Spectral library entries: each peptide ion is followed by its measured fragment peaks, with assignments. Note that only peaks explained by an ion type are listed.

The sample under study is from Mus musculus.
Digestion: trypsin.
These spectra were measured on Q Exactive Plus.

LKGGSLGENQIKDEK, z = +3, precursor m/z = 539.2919
129.102 100 y1-H2O+
130.086 5 y1-NH3+
147.112 8 y1+
202.081 7 int GGS
242.185 6 b2+
258.144 19 y2-H2O+
276.155 14 y2+
373.170 2 y3-H2O+
391.181 7 y3+
501.263 3 y4-H2O+
501.596 5 y14+++
519.275 9 y4+
530.766 5 y9++
587.312 4 y10++
630.822 2 y11++
632.364 6 y5+
670.861 2 b13++
678.840 3 y13-H2O++
687.845 18 y13++
742.407 3 b8+
743.398 4 y6-NH3+
751.889 3 y14++
874.457 5 y7+
984.504 2 b10+
1003.504 3 y8+
1043.500 3 y9-NH3+
1060.524 12 y9+
ID confidence: 99%